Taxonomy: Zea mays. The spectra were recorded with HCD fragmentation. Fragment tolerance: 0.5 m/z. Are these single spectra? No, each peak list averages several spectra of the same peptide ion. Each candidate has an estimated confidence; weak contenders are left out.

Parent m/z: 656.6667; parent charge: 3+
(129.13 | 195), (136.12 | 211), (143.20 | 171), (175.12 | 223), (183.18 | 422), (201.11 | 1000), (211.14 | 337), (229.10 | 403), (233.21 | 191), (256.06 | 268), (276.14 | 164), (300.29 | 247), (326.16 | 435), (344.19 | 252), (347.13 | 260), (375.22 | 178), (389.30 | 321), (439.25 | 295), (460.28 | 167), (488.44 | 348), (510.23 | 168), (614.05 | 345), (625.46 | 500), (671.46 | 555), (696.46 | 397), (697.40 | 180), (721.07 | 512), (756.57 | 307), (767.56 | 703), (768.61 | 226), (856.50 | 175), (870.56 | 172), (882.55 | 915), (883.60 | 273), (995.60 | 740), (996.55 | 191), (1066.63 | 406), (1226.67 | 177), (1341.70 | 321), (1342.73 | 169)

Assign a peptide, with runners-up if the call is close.
EVDLAVDC(cam)ALDAAHVTLR - very high

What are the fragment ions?
175.12 y1, 389.30 y3, 488.44 y4, 625.46 y5, 696.46 y6, 767.56 y7, 882.55 y8, 995.60 y9, 1066.63 y10, 1226.67 y11, 614.05 y11(2+), 1341.70 y12, 671.46 y12(2+), 721.07 y13(2+), 756.57 y14(2+), 870.56 y16(2+), 229.10 b2, 344.19 b3, 211.14 b2-H2O, 326.16 b3-H2O, 439.25 b4-H2O, 510.23 b5-H2O, 201.11 a2, 697.40 y6 13C, 768.61 y7 13C, 883.60 y8 13C, 996.55 y9 13C, 1342.73 y12 13C